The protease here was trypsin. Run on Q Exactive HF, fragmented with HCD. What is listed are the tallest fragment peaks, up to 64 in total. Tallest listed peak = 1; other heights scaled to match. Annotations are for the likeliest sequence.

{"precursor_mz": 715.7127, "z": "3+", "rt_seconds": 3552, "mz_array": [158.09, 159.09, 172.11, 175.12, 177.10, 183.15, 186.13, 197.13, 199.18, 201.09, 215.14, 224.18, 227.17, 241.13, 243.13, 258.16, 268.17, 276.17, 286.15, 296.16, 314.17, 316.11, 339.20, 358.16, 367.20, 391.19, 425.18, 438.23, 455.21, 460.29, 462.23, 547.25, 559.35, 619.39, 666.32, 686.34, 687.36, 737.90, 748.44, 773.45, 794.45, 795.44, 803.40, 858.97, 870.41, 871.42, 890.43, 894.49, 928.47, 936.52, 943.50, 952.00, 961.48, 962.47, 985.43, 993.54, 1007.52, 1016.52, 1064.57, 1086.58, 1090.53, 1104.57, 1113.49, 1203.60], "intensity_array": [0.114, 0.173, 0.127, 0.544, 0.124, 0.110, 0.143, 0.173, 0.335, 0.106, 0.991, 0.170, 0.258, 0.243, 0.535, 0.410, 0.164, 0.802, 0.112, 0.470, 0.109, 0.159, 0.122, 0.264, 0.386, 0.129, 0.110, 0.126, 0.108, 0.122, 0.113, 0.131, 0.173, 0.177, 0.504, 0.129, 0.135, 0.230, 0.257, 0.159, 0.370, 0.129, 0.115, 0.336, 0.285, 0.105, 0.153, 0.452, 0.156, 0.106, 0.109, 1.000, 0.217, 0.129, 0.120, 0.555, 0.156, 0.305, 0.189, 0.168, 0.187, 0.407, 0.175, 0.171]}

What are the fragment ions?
[(175.12, "y1"), (619.39, "y5"), (748.44, "y6"), (1007.52, "y9"), (1104.57, "y10"), (737.90, "y13++"), (794.45, "y14++"), (858.97, "y15++"), (894.49, "y16++"), (952.00, "y17++"), (1016.52, "y18++"), (243.13, "b2"), (358.16, "b3"), (928.47, "b8"), (158.09, "y1-NH3"), (215.14, "a2"), (199.18, "int. LL-CO"), (201.09, "int. AE"), (227.17, "int. LL"), (268.17, "int. LPG"), (296.16, "int. AEL-H2O"), (314.17, "int. AEL"), (316.11, "int. EDA")]

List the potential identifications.
  LEDAELTRLPGSDEFALLR [99%]
Probably co-isolated: WVPGTYQSLGADGFGFADTR [z=3] - y2 276.17, b2 286.15, y3 391.19, y4 462.23, y6 666.32, y8 870.41, y9 985.43, y11 1113.49